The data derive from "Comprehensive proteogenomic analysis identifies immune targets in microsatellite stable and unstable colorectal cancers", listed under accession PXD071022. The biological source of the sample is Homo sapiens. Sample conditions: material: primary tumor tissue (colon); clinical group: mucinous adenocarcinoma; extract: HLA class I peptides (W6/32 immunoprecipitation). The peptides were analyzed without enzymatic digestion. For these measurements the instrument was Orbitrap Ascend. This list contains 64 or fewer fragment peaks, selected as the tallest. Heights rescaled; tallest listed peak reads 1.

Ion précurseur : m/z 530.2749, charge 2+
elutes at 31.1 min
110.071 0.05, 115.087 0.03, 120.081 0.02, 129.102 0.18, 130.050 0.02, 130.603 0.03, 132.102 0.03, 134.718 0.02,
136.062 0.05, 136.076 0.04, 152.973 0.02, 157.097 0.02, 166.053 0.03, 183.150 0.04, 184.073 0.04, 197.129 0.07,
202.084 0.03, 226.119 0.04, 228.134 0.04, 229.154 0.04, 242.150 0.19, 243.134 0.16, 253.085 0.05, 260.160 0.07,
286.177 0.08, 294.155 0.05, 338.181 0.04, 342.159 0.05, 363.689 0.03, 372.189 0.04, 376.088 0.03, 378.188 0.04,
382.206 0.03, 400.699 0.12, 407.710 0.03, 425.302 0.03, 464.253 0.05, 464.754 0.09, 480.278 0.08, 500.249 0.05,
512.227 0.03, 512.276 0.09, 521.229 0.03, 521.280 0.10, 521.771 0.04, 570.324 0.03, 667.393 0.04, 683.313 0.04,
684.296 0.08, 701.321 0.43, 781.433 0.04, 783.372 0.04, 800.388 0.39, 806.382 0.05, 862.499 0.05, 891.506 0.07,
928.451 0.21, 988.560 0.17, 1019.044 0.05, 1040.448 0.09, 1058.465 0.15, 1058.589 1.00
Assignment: KQDQSNVQI
Posterior probability: 99%
Modified residues: none
Share of listed intensity explained: 35%
Backbone bonds with an ion: 5 of 8
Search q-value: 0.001
Source protein: Outer kinetochore KNL1 complex subunit KNL1 (KNL1, Q8NG31)
Position in protein: 526-534
Protein's organism: Homo sapiens
Labelled peaks:
y1+: 132.102
y2+: 260.160
b3+: 372.189
b4+: 500.249
b6+: 701.321
b7+: 800.388
b7++: 400.699
b8+: 928.451
y2-H2O+: 242.150
y2-NH3+: 243.134
b6-H2O+: 683.313
b6-NH3+: 684.296
b6-H2O++: 342.159
b7-NH3+: 783.372